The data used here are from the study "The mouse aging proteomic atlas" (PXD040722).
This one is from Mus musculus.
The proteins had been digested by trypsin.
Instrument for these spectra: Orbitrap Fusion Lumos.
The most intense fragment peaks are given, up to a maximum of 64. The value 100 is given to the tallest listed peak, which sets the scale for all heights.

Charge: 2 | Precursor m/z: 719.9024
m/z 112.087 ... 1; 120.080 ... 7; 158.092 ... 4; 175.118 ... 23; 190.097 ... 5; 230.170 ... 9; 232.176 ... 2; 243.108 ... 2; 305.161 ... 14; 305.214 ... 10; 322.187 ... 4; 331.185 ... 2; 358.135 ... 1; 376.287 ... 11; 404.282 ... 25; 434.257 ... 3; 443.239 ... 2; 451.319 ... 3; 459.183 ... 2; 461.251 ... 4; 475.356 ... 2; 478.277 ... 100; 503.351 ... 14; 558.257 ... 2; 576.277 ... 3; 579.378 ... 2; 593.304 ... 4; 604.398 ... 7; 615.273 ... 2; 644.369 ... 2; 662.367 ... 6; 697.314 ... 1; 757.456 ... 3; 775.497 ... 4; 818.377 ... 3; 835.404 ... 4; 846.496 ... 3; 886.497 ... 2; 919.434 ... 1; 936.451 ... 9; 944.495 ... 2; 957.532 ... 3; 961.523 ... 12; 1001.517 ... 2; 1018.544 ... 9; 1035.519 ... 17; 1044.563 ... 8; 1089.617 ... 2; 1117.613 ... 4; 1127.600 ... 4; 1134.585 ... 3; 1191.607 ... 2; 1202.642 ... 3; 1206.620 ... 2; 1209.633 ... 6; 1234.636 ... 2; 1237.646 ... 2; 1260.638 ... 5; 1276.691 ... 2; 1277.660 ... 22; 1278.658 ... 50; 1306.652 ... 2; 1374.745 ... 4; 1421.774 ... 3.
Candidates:
* (tmtpro)-VVTNQDGVFR (99%)
PTMs: a TMTpro tag on the N-terminus
Formula: C57[13C]7H104N16[15N]2O19
Monoisotopic mass: 1437.7901 Da
Precursor error: +0.1 ppm
Cleavages seen: 8 of 9
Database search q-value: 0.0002
Source protein: Phosphatidylinositol-3-phosphatase SAC1 (Sacm1l, Q9EP69)
Organism: Mus musculus
Order not fixed by the main ion series: N4-Q5
Peak assignments:
- Imm-R-NH3, 112.09
- Imm-F, 120.08
- y_1-NH3+, 158.09
- y_1+, 175.12
- internal NQ, 243.11
- y_2-NH3+, 305.16
- cleaved tag, 305.21
- y_2+, 322.19
- internal NQD, 358.14
- a_1+, 376.29
- b_1+, 404.28
- internal TNQD, 459.18
- y_4-NH3+, 461.25
- a_2+, 475.36
- y_4+, 478.28
- b_2+, 503.35
- y_5-NH3+, 576.28
- y_5+, 593.30
- b_3+, 604.40
- y_7-NH3+, 818.38
- y_7+, 835.40
- b_5+, 846.50
- y_8+, 936.45
- b_6-NH3+, 944.50
- b_6+, 961.52
- b_7-NH3+, 1001.52
- b_7+, 1018.54
- y_9+, 1035.52
- a_8+, 1089.62
- b_8+, 1117.61